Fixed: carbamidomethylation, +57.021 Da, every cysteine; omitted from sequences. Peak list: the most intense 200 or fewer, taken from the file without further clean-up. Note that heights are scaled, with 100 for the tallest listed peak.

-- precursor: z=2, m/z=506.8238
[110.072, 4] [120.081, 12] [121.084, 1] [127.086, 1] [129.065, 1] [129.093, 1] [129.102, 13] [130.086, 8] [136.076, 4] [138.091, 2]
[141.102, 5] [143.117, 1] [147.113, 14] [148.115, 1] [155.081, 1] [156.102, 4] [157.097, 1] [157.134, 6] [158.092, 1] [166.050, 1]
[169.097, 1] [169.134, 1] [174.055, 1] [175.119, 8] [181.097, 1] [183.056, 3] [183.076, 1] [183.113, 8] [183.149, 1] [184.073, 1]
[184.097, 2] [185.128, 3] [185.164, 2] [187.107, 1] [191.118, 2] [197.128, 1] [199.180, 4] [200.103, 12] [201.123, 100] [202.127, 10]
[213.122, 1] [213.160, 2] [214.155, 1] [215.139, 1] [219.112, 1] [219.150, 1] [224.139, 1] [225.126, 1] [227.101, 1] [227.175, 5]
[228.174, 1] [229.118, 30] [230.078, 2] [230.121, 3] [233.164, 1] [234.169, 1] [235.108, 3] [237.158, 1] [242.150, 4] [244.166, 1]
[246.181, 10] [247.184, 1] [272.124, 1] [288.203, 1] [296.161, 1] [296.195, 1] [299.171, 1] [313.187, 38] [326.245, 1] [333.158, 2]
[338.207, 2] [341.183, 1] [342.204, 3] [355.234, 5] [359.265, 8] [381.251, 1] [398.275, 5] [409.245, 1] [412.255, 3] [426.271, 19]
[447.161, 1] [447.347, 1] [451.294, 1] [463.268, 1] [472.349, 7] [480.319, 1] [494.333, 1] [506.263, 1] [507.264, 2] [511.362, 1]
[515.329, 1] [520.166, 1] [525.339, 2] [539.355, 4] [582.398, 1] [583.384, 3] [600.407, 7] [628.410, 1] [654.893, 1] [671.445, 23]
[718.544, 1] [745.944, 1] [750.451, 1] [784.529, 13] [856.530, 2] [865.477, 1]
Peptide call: DLLAQLIVK (99%)
Calculated monoisotopic mass: 1011.6328 Da | Matched intensity: 76% | Cleavages seen: 7 of 8 | Order taken from the database: D1-L2
Assignments:
* 129.102 = y1-H2O
* 130.086 = y1-NH3
* 147.113 = y1
* 148.115 = y1 13C
* 157.134 = internal LA-CO
* 185.128 = internal LA
* 185.164 = internal IV-CO
* 199.180 = internal LL-CO
* 200.103 = internal AQ
* 201.123 = a2
* 202.127 = a2 13C
* 213.160 = internal IV
* 214.155 = internal QL-CO
* 227.175 = internal LL
* 229.118 = b2
* 230.121 = b2 13C
* 242.150 = internal QL
* 246.181 = y2
* 247.184 = y2 13C
* 313.187 = internal LAQ
* 326.245 = internal LIV
* 342.204 = b3
* 355.234 = internal QLI
* 359.265 = y3
* 426.271 = internal LLAQ
* 472.349 = y4
* 583.384 = y5-NH3
* 600.407 = y5
* 671.445 = y6
* 784.529 = y7

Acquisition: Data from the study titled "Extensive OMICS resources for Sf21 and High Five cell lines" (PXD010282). Species listed for the study: Spodoptera frugiperda and Trichoplusia ni. Digestion: trypsin. Processing: isotope clusters collapsed and converted to charge 1; other peaks left as measured.